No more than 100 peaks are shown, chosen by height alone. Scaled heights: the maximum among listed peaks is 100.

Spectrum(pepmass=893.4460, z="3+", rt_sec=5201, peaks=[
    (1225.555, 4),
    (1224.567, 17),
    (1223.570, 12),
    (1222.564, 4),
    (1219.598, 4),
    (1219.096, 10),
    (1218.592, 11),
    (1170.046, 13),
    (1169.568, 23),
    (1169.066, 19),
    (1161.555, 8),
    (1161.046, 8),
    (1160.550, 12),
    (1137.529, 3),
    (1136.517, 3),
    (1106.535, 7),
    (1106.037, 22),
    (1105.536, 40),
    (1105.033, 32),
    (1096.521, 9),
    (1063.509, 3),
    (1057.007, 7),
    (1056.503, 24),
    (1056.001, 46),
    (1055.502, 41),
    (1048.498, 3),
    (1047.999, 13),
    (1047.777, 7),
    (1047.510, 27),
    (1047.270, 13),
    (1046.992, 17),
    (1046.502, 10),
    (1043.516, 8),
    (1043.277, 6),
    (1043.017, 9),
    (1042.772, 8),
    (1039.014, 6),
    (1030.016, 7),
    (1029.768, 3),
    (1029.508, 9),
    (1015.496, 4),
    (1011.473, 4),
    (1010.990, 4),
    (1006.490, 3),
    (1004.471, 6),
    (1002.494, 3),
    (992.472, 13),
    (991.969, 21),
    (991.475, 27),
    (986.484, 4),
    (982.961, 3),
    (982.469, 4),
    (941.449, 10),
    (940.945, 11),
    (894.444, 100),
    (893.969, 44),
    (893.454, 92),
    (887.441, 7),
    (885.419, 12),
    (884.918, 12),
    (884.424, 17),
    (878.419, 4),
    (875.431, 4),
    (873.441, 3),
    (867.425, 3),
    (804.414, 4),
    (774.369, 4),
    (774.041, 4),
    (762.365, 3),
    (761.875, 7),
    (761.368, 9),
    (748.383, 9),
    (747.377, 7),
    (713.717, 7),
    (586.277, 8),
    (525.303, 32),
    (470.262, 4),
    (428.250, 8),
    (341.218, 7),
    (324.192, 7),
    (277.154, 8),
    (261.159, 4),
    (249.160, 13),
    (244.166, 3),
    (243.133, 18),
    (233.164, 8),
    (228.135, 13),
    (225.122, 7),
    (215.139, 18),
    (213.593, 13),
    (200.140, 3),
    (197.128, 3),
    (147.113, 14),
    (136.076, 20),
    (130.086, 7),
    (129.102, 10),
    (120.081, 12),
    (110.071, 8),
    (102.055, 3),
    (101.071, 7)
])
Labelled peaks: 147.113 = y1+, 761.368 = y12++, 940.945 = y15++, 991.475 = y16++, 1055.502 = y17++, 1105.033 = y18++, 1169.066 = y19++, 1218.592 = y20++, 243.133 = b2+, 470.262 = b4+, 129.102 = y1-H2O+, 130.086 = y1-NH3+, 982.469 = y16-H2O++, 1046.502 = y17-H2O++, 1046.992 = y17-NH3++, 1096.521 = y18-NH3++, 1160.550 = y19-NH3++, 225.122 = b2-H2O+, 324.192 = b3-H2O+, 102.055 = a1+, 215.139 = a2+, 887.441 = precursor-H2O+++, 341.218 = internal LVQ, 101.071 = immonium Q, 761.875 = y12++ isotope, 941.449 = y15++ isotope, 991.969 = y16++ isotope, 992.472 = y16++ 2nd isotope, 1056.001 = y17++ isotope, 1056.503 = y17++ 2nd isotope, 1057.007 = y17++ 3rd isotope, 1105.536 = y18++ isotope, 1106.037 = y18++ 2nd isotope, 1106.535 = y18++ 3rd isotope, 1161.046 = y19-NH3++ isotope, 1161.555 = y19-NH3++ 2nd isotope, 1169.568 = y19++ isotope, 1219.096 = y20++ isotope, 1219.598 = y20++ 2nd isotope
Possible peptides:
* ELVQVQTLMDNMTLERERESEK, probability 0.90
Modified residues: none
Precursor error: +4.1 ppm
Share of listed intensity explained: 45%
Bonds covered: 8 of 21
From protein: Early endosome antigen 1 (Eea1, Q8BL66)
Observed mass: 2677.316 Da

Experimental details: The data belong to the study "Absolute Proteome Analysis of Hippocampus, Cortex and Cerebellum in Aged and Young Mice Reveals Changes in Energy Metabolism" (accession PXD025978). Sample organism: Mus musculus. Recorded for this sample: strain: C57BL/10J; extract: SDS lysate, MED FASP LysC and trypsin digest. The proteins had been digested by trypsin. These are HCD spectra acquired on Q Exactive HF.